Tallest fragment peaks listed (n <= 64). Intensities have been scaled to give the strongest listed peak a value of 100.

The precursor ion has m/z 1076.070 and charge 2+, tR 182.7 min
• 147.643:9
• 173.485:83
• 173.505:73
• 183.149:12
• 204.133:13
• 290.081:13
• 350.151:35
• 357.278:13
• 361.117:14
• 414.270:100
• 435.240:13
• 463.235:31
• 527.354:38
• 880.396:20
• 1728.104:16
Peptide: FMALIC[+57.0215]EASGGGAFLVLPLGK
Assignment confidence: 90%
Mods: carbamidomethylation on C6; Matched intensity: 53%; Bonds covered: 5 of 20; From protein: Coronin-1A (Coro1a, O89053); Location: 46-66; Precursor neutral mass: 2150.125 Da; Stretches of unproven order: F1-A3, I5-V16, P18-L19, G20-K21
Marked peaks: 204.133 (y2); 414.270 (y4); 527.354 (y5); 350.151 (b3); 463.235 (b4); 435.240 (a4); 290.081 (int. C[+57.0215]E); 361.117 (int. C[+57.0215]EA)

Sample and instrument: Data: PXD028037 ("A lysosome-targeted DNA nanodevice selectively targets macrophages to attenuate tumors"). Organism: Mus musculus. The study asks why tumor-associated macrophages cross-present antigens poorly, linking this to hyperactive lysosomal cysteine protease activity, and tests a lysosome-targeted DNA nanodevice (E64-DNA) that inhibits these proteases in mouse tumor models. Proteomics compared whole-cell lysates of M1 and M2 bone marrow-derived macrophages and sorted M1-like and M2-like tumor-associated macrophages. Enzymatic digestion was performed using trypsin. Mass spectrometer Orbitrap Fusion Lumos, fragmentation HCD.